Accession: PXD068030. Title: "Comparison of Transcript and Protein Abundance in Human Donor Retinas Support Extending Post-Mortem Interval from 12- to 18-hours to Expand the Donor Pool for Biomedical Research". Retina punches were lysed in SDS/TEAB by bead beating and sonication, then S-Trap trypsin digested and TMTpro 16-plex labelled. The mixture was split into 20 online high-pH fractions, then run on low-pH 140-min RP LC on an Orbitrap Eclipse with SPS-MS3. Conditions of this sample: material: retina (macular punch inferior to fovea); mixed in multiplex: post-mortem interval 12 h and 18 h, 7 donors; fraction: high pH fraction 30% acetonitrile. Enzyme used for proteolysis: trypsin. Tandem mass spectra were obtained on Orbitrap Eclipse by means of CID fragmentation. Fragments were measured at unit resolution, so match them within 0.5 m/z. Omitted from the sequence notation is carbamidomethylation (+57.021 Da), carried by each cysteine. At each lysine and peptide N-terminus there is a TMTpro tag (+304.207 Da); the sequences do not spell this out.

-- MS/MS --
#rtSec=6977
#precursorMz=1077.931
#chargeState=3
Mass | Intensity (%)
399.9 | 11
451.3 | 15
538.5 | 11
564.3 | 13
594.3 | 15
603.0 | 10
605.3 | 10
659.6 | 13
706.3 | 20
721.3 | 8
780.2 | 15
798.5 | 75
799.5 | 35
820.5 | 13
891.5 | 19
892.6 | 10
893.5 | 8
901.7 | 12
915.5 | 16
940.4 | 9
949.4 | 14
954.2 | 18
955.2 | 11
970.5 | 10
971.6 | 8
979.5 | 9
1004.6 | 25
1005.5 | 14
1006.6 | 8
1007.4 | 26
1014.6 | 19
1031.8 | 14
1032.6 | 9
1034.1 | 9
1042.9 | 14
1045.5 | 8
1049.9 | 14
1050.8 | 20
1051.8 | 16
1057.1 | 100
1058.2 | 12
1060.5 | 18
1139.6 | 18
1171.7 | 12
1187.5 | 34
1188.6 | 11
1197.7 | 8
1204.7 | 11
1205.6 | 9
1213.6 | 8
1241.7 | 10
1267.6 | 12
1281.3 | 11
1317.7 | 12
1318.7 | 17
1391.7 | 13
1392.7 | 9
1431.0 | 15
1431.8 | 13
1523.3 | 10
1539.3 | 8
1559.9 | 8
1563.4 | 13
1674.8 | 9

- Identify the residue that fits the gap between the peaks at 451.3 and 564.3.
  A difference of 113.0 is observed; it matches leucine or isoleucine (L/I), residue mass 113.1.

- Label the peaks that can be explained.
  y1 +K 451.3
y2 +L 564.3
y4 +PH 798.5
y4++ 399.9
y6 +GD 970.5
y9 +M[Oxidation]LS 1317.7
y14++ 901.7
y16++ +IL 1014.6
b4 721.3
b5 +V 820.5
b6 +A 891.5
b7 +L 1004.6
b9 +AE 1204.7
b11 +IL 1431.0
b17++ 1031.8
b24++ 1391.7
y20-H2O++ 1197.7
y9++ or b10++ 659.6
b13++ or y11++ 780.2
y4 iso1 799.5
b6 iso1 892.6
b7 iso1 1005.5
b9 iso1 1205.6
b11 iso1 1431.8

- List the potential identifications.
  VTSEVALAEILGADLQM[Oxidation]LSGDPHLK
Posterior probability: 0.99